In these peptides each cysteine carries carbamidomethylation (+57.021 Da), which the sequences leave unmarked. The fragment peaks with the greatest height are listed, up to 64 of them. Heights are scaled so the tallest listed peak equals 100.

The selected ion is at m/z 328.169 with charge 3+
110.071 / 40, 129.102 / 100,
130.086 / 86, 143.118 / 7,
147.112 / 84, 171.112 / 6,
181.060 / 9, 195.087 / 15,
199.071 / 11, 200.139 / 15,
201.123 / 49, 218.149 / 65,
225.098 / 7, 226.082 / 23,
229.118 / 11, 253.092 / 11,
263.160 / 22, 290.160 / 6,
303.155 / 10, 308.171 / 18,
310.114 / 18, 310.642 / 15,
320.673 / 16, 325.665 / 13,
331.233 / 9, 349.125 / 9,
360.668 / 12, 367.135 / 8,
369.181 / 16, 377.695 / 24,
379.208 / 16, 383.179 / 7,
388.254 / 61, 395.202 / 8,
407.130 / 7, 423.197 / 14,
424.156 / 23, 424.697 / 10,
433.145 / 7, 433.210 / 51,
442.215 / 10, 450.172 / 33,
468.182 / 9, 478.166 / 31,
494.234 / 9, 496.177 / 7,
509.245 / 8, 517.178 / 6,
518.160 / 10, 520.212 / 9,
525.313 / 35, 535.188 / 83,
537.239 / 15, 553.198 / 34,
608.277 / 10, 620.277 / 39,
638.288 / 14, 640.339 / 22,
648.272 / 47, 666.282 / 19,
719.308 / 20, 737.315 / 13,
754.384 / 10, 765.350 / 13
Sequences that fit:
1. VENDHGIAK (99%)
Modifications: none
Cleavages seen: 8 of 8
Protein: Titin (TTN, Q8WZ42)
Location: 15710-15718
Protein's organism: Homo sapiens
Neutral mass: 981.485 Da
Annotation: [(147.112, "y1"), (218.149, "y2"), (331.233, "y3"), (388.254, "y4"), (525.313, "y5"), (263.160, "y5++"), (640.339, "y6"), (320.673, "y6++"), (754.384, "y7"), (377.695, "y7++"), (442.215, "y8++"), (229.118, "b2"), (765.350, "b7"), (383.179, "b7++"), (129.102, "y1-H2O"), (130.086, "y1-NH3"), (200.139, "y2-H2O"), (369.181, "y7-NH3++"), (433.210, "y8-H2O++"), (201.123, "a2"), (143.118, "internal GI-CO"), (171.112, "internal GI"), (195.087, "internal HG"), (225.098, "internal DH-CO"), (253.092, "internal DH"), (308.171, "internal HGI"), (310.114, "internal DHG"), (367.135, "internal NDH"), (379.208, "internal HGIA"), (423.197, "internal DHGI"), (424.156, "internal NDHG"), (496.177, "internal ENDH"), (110.071, "imm. H")]

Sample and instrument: Sampled organism(s): Homo sapiens. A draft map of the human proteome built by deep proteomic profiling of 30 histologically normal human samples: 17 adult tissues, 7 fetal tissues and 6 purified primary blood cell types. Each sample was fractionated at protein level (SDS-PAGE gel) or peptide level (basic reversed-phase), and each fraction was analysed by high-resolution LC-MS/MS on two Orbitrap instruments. Sample conditions: clinical group: histologically normal; time: adult; material: heart; extract: SDS-PAGE gel protein fractionation; method: gel fractionation, LTQ Orbitrap Elite; fraction: 04. The proteins were cleaved with trypsin. For these spectra the fragmentation method was HCD.